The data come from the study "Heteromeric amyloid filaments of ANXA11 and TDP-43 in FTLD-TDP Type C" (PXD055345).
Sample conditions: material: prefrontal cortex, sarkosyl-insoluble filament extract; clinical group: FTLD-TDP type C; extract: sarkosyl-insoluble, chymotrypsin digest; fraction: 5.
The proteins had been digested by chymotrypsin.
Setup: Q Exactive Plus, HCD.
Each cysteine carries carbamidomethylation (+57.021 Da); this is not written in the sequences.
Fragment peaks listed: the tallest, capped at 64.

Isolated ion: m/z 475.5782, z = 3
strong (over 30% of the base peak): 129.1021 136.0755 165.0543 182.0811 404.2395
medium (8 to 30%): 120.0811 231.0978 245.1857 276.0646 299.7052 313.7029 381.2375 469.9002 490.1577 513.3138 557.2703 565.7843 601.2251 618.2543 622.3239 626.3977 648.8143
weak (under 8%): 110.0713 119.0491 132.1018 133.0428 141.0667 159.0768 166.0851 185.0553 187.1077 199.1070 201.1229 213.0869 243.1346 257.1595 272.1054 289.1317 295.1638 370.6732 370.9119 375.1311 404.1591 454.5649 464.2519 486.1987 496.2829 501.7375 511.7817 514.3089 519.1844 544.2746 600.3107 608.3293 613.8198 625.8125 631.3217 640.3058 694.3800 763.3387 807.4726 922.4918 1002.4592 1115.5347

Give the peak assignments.
133.0428 [imm. C(cam)]; 136.0755 [imm. Y]; 182.0811 [y(1)]; 272.1054 [b(2)-NH3]; 276.0646 [int. CD]; 289.1317 [b(2)]; 295.1638 [y(2)]; 375.1311 [int. CDV]; 404.1591 [b(3)]; 404.2395 [y(6)++]; 469.9002 [precursor-NH3+++]; 486.1987 [b(4)-NH3]; 490.1577 [int. CDVD]; 513.3138 [int. DIRK]; 557.2703 [b(9)-NH3++]; 565.7843 [b(9)++]; 601.2251 [b(5)-NH3]; 613.8198 [b(10)-NH3++]; 618.2543 [b(5)]; 622.3239 [b(10)++]; 640.3058 [y(10)-NH3++]; 648.8143 [y(10)++]; 694.3800 [y(5)]; 807.4726 [y(6)]; 922.4918 [y(7)]

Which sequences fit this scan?
KCDVDIRKDLY 99%